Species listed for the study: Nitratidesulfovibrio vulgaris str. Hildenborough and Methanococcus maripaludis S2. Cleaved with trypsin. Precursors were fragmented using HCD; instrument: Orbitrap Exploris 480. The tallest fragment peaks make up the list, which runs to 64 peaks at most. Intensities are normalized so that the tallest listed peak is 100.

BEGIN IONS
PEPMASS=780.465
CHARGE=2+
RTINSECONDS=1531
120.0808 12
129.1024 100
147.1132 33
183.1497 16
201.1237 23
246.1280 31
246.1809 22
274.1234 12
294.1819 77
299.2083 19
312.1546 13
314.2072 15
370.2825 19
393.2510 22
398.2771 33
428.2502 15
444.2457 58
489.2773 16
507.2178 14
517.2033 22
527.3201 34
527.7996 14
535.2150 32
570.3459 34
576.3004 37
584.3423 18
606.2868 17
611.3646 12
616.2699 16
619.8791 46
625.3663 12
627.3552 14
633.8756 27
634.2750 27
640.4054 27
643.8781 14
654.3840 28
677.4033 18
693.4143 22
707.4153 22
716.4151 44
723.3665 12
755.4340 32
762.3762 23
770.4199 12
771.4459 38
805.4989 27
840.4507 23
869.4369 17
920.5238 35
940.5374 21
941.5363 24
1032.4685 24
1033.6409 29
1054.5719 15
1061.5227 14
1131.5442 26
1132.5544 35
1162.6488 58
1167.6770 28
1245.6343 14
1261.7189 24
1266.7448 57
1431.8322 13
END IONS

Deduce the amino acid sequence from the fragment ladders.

Precursor: m/z 780.465; charge: 2+; neutral mass: 1558.915 Da.

From the C-terminus, the y series, with water plus one proton (19.018) as its origin:
y1 147.1132: +128.0954 = K
y2 294.1819: +147.0687 = F
y3 393.2510: +99.0691 = V
y ion 677.4033: +284.1523 = a gap, perhaps Q + R
y ion 805.4989: +128.0956 = K
y ion 920.5238: +115.0249 = D
y ion 1162.6488: +242.1250 = a gap, perhaps E + L/I, or K + N
y ion 1261.7189: +99.0701 = V
y ion 1431.8322: +170.1133 = a gap, perhaps A + V, or G + L/I
Between the last y ion and the whole peptide (MH+): 128.09 = K

Beginning at a proton (1.007), read the b ions from the N-terminus:
b ion 299.2083: +298.2010 = a gap (residues unknown)
b ion 398.2771: +99.0688 = V
b ion 527.3201: +129.0430 = E
b ion 640.4054: +113.0853 = L/I
b ion 755.4340: +115.0286 = D
b ion 1167.6770: +412.2430 = a gap (residues unknown)
b ion 1266.7448: +99.0678 = V
Subtracting water and the last b ion from MH+: 275.17 = a gap, perhaps F + K

Result: K(170.1133 Da)VELDK(284.1523 Da)VFK, incomplete where a mass is shown. L stands for leucine or isoleucine, which have the same mass.

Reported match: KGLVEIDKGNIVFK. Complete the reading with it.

- GL: calculated 170.106, observed 170.1133
- GNI: calculated 284.148, observed 284.1523
The whole peptide comes to 1558.908 Da, against 1558.915 measured.

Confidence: 99%
Marked peaks:
Imm-F: 120.0808
y1-18: 129.1024
y1: 147.1132
y2: 294.1819
b3: 299.2083
a4: 370.2825
y3: 393.2510
b4: 398.2771
b5: 527.3201
b10^2: 527.7996
b11^2: 584.3423
b12-17^2: 625.3663
b12^2: 633.8756
b6: 640.4054
y6: 677.4033
b13^2: 707.4153
y13^2: 716.4151
b7: 755.4340
y7: 805.4989
y8: 920.5238
y10: 1162.6488
b11: 1167.6770
y11: 1261.7189
b12: 1266.7448
y13: 1431.8322